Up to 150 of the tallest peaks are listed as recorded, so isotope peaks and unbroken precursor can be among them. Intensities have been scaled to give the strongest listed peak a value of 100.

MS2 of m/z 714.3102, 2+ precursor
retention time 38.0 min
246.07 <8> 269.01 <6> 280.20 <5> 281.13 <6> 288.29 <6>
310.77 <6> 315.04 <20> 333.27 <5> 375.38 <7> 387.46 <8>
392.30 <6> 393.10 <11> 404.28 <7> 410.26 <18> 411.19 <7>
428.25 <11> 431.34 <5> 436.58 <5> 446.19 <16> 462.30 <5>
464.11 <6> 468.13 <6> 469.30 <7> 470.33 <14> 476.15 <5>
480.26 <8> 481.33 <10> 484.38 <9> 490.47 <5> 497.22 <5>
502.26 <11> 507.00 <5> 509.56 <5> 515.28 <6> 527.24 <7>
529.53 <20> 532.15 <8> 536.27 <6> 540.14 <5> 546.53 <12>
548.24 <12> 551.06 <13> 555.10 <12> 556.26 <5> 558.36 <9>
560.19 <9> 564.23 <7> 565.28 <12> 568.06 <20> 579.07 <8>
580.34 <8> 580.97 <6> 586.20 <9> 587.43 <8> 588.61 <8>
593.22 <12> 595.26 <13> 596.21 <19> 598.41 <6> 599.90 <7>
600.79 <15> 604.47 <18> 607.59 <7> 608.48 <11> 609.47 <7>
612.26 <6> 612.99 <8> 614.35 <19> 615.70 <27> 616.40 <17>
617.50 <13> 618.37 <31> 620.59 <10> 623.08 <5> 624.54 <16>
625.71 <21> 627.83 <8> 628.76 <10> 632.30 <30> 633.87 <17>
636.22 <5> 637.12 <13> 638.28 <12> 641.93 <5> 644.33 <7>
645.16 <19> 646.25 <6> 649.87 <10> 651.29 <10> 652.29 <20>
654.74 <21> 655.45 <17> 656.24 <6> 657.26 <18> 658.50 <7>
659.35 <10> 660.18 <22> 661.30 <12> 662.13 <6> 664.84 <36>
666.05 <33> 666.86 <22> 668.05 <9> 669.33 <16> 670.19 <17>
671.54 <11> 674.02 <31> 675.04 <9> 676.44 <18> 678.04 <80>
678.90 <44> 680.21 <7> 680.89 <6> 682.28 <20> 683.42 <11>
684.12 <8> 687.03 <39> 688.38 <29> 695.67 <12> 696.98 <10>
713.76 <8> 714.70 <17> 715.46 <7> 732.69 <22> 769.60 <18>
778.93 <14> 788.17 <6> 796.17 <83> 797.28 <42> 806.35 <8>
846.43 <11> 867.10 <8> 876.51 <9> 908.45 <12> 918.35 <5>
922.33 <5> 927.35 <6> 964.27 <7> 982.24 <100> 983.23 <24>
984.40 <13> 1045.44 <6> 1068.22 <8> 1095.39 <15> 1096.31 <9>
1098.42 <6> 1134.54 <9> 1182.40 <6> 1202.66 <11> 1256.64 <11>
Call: SSSALWSNDSM[Oxidation]AR, confident, 99%
Monoisotopic mass: 1426.6147 Da
Precursor error: -6.2 ppm
Share of listed intensity explained: 22%
Backbone bonds with an ion: 7 of 12
Observed mass: 1426.606 Da
What each peak is: 982.24 y8, 796.17 y7, 797.28 y7 13C, 618.37 y11-H2O++, 632.30 b6, 983.23 y8 13C, 315.04 b4-H2O, 446.19 b5, 1095.39 y9, 595.26 y5, 548.24 y9++, 428.25 b5-H2O, 393.10 y3, 1096.31 y9 13C, 246.07 y2, 480.26 y4, 964.27 y8-H2O, 1182.40 b11

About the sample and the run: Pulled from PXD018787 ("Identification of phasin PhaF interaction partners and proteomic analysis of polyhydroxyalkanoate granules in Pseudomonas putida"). Organism of origin: Pseudomonas putida KT2440. Proteolysis was carried out with trypsin. Instrument = LTQ Orbitrap Velos; fragmentation = CID. Low-resolution MS/MS; allow 0.5 m/z on fragment masses.